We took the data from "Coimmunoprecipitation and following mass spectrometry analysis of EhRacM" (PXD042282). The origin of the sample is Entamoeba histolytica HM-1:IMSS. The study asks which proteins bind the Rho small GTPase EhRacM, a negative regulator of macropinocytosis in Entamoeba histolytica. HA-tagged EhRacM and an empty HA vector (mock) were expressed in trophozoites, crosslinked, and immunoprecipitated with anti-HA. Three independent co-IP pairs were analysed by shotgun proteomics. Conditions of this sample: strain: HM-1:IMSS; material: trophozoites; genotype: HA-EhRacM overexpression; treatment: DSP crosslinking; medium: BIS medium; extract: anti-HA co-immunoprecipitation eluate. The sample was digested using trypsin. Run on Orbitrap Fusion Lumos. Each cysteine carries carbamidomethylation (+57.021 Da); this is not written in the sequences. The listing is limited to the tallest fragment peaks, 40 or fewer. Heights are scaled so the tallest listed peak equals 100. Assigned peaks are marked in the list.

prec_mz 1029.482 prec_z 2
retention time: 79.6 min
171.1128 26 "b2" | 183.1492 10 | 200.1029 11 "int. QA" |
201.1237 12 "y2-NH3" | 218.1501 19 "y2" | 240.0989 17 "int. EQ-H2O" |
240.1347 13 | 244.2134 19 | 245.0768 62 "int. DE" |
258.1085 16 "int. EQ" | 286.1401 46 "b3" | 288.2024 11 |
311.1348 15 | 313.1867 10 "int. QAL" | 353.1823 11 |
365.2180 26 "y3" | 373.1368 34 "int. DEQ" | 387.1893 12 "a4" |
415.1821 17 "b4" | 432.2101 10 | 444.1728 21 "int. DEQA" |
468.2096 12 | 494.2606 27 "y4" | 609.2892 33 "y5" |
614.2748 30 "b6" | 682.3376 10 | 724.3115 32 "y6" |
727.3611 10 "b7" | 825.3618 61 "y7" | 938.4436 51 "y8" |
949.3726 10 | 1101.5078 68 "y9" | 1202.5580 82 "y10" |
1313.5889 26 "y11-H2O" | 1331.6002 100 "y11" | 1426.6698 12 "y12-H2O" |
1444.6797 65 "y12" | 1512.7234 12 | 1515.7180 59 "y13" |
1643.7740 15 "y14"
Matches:
1. GIDEQALETYLTDDEFAK	almost certain
Monoisotopic mass: 2056.9477 Da | Matched intensity: 88% | Backbone bonds with an ion: 15 of 17 | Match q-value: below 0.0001 | From protein: Villidin, putative (EHI_021270, C4M042)